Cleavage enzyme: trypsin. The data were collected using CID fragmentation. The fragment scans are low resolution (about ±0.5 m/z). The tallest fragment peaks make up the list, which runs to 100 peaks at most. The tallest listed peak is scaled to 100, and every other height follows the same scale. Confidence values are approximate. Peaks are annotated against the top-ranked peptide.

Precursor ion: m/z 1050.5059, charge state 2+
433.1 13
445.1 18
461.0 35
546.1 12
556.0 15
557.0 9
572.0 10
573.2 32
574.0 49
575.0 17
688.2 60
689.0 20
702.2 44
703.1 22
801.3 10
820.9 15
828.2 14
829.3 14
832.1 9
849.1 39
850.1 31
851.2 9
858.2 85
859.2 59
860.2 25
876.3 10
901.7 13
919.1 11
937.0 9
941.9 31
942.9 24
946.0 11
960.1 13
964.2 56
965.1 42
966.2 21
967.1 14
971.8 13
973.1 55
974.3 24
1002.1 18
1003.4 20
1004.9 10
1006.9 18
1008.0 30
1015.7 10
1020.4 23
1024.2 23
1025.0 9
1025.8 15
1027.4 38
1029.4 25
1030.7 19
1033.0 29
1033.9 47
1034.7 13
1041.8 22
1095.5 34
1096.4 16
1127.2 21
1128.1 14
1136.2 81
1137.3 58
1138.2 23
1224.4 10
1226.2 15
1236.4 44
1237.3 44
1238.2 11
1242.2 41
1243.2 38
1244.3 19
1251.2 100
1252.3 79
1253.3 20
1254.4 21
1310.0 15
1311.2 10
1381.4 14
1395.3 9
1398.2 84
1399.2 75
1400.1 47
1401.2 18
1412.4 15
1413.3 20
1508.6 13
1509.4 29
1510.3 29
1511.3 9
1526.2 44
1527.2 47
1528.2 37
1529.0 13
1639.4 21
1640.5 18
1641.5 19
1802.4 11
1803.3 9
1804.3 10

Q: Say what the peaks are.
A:
  445.1 y4
  461.0 b4
  556.0 b5-H2O or y5-NH3
  573.2 y5
  574.0 b5
  575.0 b5 iso1
  688.2 y6
  689.0 y6 iso1
  702.2 b6
  703.1 b6 iso1
  801.3 y7
  832.1 b7-NH3
  849.1 b7
  858.2 y8
  859.2 y8 iso1
  901.7 y15^2+
  946.0 b8-H2O
  964.2 b8
  965.1 b8 iso1
  973.1 y9
  1127.2 b9
  1128.1 b9 iso1
  1136.2 y10
  1137.3 y10 iso1
  1224.4 b10-H2O
  1242.2 b10
  1243.2 b10 iso1
  1251.2 y11
  1252.3 y11 iso1
  1381.4 y12-NH3
  1395.3 b12-NH3
  1398.2 y12
  1399.2 y12 iso1
  1412.4 b12
  1509.4 b13-H2O or y13-NH3
  1526.2 y13
  1527.2 b13
  1528.2 b13 iso1
  1639.4 y14
  1640.5 y14 iso1
  1802.4 y15
  1803.3 y15 iso1

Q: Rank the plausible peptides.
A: PAEYLQFDYDGLDQNLAK
Match probability: 90%

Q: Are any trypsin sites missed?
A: Zero.

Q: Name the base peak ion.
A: m/z: 1251.2 | Ion: y11 | Description: the last 11 residues (DYDGLDQNLAK), charge 1+